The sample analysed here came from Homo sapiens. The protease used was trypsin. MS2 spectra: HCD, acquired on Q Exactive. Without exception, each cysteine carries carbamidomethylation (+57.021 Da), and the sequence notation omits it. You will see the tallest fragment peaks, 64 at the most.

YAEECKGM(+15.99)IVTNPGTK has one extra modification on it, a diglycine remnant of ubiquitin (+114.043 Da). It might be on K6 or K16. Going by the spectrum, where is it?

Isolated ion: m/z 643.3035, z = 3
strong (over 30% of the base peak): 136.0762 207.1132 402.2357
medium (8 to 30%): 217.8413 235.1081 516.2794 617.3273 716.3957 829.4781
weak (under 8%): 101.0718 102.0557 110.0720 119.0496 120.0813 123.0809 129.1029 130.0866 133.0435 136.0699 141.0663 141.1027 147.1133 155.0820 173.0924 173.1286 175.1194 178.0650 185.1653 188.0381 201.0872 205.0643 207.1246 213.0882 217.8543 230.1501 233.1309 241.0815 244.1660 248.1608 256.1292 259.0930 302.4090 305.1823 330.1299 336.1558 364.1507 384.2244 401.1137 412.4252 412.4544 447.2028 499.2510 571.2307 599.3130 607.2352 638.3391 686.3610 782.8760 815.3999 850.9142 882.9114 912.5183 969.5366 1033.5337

Compatible with y4 at 402.2357, y6 at 617.3273 and y7 at 716.3957: K6. Not compatible: K16. Assigned site K6: YAEECK(+114.04)GM(+15.99)IVTNPGTK.

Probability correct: 99%
Fragment matches: immonium E 102.0557; y1-H2O 129.1029; y1-NH3 130.0866; immonium C(cam) 133.0435; immonium Y 136.0762; y1 147.1133; int(PG) 155.0820; int(AE-CO) 173.0924; int(AE) 201.0872; int(GM(+15.99)) 205.0643; a2 207.1132; y2-H2O 230.1501; b2 235.1081; int(EE-H2O) 241.0815; y2 248.1608; int(PGT) 256.1292; int(EE) 259.0930; y3 305.1823; int(AEE) 330.1299; a3 336.1558; b3 364.1507; y4-H2O 384.2244; y4 402.2357; int(K(+114.04)GM(+15.99)) 447.2028; y5-NH3 499.2510; y5 516.2794; y6-H2O 599.3130; int(CK(+114.04)GM(+15.99)) 607.2352; y6 617.3273; y11^2+ 638.3391; y7 716.3957; y13^2+ 782.8760; y8 829.4781; y15-CH4SO^2+ 850.9142; y15^2+ 882.9114; y9-CH4SO 912.5183; y10-CH4SO 969.5366; y10 1033.5337